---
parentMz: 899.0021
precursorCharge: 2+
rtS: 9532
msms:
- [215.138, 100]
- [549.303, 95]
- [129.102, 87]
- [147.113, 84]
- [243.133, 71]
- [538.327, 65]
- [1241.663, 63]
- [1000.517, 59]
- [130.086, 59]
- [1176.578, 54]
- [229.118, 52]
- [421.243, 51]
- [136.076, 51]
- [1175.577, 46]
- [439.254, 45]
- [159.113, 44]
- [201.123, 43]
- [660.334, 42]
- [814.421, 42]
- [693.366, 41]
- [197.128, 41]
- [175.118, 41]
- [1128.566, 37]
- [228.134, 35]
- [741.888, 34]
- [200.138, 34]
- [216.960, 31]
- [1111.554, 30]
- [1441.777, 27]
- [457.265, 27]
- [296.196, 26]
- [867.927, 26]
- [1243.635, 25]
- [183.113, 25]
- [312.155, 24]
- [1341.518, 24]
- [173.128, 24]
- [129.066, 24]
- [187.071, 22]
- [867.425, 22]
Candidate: EILTVLQSVHQPTGFK, very strong
Modified residues: none | Formula: C82H133N21O24 | Calculated monoisotopic mass: 1795.9832 Da | Cleavages seen: 8 of 15 | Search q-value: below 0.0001 | Protein match: Translin (tsn, Q4V9N1) | Protein positions: 37-52 | Residues the ladder does not order: E1-I2, L6-Q7, S8-V9, H10-Q11, P12-F15
Annotated peaks: y1-H2O 129.10; y1-NH3 130.09; y1 147.11; internal-TV-CO 173.13; internal-TV-H2O 183.11; internal-TV 201.12; a2 215.14; b2 243.13; b4-H2O 439.25; b4 457.27; b5-H2O 538.33; y5 549.30; y6-NH3 660.33; y7 814.42; y9 1000.52; y10-NH3 1111.55; y11 1241.66; y13 1441.78

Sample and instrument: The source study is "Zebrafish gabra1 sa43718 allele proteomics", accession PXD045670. Source organism: Danio rerio. Digestion of the proteins employed trypsin. Acquisition instrument: Q Exactive.